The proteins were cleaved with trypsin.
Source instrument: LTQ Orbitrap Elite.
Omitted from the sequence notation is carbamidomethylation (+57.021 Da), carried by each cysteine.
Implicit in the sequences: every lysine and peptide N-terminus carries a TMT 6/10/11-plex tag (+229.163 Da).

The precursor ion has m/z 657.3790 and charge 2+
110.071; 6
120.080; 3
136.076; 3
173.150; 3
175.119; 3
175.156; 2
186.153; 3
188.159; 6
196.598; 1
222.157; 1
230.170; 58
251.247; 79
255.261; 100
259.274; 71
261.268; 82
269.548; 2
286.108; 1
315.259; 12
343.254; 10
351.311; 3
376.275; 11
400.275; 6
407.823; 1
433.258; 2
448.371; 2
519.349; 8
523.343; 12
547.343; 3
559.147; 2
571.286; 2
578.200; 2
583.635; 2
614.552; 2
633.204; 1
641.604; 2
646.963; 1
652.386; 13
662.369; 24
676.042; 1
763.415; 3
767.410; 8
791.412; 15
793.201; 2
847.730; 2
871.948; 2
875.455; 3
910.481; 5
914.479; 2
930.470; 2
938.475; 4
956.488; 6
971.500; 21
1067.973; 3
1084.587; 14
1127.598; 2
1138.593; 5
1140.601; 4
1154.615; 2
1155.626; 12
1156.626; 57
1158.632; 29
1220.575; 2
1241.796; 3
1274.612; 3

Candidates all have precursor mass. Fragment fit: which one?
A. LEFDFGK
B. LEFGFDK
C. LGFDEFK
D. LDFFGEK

C fits best. b and y ions with a match: 4 for A, 4 for B, 12 for C and 4 for D.

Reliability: firm
Ions assigned:
m/z 120.080: Imm-F
m/z 230.170: intact tag
m/z 315.259: a1
m/z 343.254: b1
m/z 376.275: y1
m/z 400.275: b2
m/z 519.349: a3
m/z 523.343: y2
m/z 547.343: b3
m/z 652.386: y3
m/z 662.369: b4
m/z 763.415: a5
m/z 767.410: y4
m/z 791.412: b5
m/z 910.481: a6
m/z 914.479: y5
m/z 938.475: b6
m/z 971.500: y6